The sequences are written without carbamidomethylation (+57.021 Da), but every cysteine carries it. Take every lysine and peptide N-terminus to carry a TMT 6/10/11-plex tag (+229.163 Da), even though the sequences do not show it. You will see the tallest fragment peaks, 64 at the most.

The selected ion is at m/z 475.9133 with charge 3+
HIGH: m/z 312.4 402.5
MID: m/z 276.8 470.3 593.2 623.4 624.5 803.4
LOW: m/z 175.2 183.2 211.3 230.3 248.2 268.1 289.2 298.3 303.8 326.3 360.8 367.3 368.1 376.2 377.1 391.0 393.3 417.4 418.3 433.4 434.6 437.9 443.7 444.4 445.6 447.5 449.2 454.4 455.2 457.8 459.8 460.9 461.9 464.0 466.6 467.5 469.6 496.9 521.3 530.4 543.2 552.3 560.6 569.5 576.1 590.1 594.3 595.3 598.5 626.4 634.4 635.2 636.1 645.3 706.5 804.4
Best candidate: HQGAPIDTSDR [secure]
Mods: only the fixed ones
Chemical formula: C56[13C]4H97N18[15N]O21
Theoretical neutral mass: 1424.7211 Da
Error: -2.1 ppm
Explained intensity: 66%
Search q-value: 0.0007
Precursor neutral mass: 1424.718 Da
Stretches of unproven order: P5-I6, D7-D10
Explained peaks: y1 (175.2), b2^2+ (248.2), b3^2+ (276.8), b4^2+ (312.4), b1 (367.3), y7^2+ (402.5), b6^2+ (417.4), precursor-18^3+ (470.3), b3 (552.3), y5 (593.2), y5 iso1 (594.3), b4 (623.4), b4 iso1 (624.5), y7 (803.4), y7 iso1 (804.4)

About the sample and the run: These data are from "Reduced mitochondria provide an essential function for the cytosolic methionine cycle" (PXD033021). Sample species: Paratrimastix pyriformis. The study maps the subcellular proteome of the free-living anaerobic flagellate Paratrimastix pyriformis, which has reduced mitochondria, using LOPIT. Differential centrifugation fractions were TMT-labelled, pooled into one multiplex and split into high-pH reversed-phase fractions, to assign proteins to organelles including those of one-carbon folate metabolism. Proteins were digested with trypsin. The fragmentation method was CID, and the measurements were made on Orbitrap Fusion. Fragment masses are of low resolution, good to about 0.5 m/z.